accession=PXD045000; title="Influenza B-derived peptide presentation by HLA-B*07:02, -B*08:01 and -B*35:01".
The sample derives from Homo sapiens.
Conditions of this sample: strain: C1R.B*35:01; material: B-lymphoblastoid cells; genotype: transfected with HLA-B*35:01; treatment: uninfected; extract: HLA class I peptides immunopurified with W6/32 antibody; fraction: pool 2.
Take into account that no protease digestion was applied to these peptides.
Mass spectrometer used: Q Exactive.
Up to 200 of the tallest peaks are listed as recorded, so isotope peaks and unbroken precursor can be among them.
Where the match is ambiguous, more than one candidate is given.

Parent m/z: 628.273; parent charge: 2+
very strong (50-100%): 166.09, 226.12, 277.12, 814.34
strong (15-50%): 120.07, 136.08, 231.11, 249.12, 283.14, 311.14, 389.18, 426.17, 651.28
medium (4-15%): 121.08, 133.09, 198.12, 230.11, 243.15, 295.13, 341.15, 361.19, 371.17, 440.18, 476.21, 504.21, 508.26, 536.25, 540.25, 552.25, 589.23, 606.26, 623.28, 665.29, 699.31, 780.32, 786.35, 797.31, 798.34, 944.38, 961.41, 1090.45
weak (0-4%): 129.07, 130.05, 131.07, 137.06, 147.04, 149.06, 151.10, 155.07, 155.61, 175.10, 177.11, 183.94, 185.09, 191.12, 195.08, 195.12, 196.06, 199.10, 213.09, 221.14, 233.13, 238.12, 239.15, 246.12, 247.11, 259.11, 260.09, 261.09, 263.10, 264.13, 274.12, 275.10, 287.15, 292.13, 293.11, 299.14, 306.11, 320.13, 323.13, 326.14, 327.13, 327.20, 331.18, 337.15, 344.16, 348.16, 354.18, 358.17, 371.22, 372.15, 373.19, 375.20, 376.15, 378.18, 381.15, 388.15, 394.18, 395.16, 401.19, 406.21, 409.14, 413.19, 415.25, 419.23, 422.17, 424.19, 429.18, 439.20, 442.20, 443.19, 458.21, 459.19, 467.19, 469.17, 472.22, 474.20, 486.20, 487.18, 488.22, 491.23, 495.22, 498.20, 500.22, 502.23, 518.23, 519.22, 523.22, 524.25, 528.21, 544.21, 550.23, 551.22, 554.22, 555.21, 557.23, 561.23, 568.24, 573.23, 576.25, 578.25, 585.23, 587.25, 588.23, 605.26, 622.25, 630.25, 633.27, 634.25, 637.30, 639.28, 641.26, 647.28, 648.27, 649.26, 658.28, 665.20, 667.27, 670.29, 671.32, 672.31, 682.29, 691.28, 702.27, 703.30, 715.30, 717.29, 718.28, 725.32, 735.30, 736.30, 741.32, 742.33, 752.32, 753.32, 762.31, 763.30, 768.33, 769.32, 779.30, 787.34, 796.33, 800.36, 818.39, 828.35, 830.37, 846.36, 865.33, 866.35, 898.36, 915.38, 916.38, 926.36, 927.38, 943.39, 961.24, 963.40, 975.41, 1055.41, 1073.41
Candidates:
1) YFDPQYFEF	99%
Modifications: none
Matched intensity: 69%
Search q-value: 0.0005
Source protein: Eukaryotic translation initiation factor 3 subunit I (EIF3I, Q13347)
Order taken from the database: Y1-F2
Annotation: y1 = 166.09; y2 = 295.13; y3 = 442.20; y4 = 605.26; y6 = 830.37; b2 = 311.14; b3 = 426.17; b4 = 523.22; b5 = 651.28; b6 = 814.34; b7 = 961.41; b8 = 1090.45; y2-H2O = 277.12; y3-H2O = 424.19; y4-H2O = 587.25; y7-H2O = 927.38; b5-H2O = 633.27; b5-NH3 = 634.25; b6-H2O = 796.33; b6-NH3 = 797.31; b7-H2O = 943.39; b7-NH3 = 944.38; a2 = 283.14; a4 = 495.22; a5 = 623.28; a6 = 786.35; internal DP-CO = 185.09; internal PQ-CO = 198.12; internal DP = 213.09; internal PQ = 226.12; internal FD = 263.10; internal QY-CO = 264.13; internal QY = 292.13; internal DPQ = 341.15; internal PQY = 389.18; internal YFE-H2O = 422.17; internal QYF = 439.20; internal YFE = 440.18; internal FDPQ = 488.22; internal DPQY = 504.21; internal PQYF = 536.25; internal QYFE = 568.24; internal PQYFE = 665.29; Y immonium = 136.08